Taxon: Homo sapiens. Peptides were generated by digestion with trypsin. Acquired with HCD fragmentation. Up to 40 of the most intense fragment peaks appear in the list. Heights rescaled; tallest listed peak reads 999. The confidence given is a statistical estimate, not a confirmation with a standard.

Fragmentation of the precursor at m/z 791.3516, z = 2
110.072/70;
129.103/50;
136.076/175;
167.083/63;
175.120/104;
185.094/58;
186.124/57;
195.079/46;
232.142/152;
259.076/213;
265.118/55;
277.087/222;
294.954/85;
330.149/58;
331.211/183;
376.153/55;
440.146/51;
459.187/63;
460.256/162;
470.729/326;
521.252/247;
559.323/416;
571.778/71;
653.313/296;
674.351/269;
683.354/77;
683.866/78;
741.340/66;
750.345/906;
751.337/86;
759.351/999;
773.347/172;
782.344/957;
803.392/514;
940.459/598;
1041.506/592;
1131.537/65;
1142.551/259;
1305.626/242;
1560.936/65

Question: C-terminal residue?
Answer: R, that is, arginine.

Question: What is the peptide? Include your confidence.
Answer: EM(+15.99)YTTHEDVEVGR (confident)

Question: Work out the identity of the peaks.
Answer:
immonium H 110.072
immonium Y 136.076
y1 175.120
y2 232.142
b2-H2O 259.076
int. YT 265.118
b2 277.087
y3 331.211
b3-CH4SO 376.153
b3 440.146
y4 460.256
y8²⁺ 470.729
y9²⁺ 521.252
y5 559.323
y10²⁺ 571.778
y11²⁺ 653.313
y6 674.351
precursor-CH4SO²⁺ 759.351
precursor-H2O²⁺ 782.344
y7 803.392
y8 940.459
y9 1041.506
y10 1142.551
y11 1305.626

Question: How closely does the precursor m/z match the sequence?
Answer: Calculated m/z 791.3461 implies an error of +6.9 ppm.

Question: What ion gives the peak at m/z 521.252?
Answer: At m/z 521.252 the ion is y9²⁺, which denotes the last 9 residues (THEDVEVGR), charge 2+.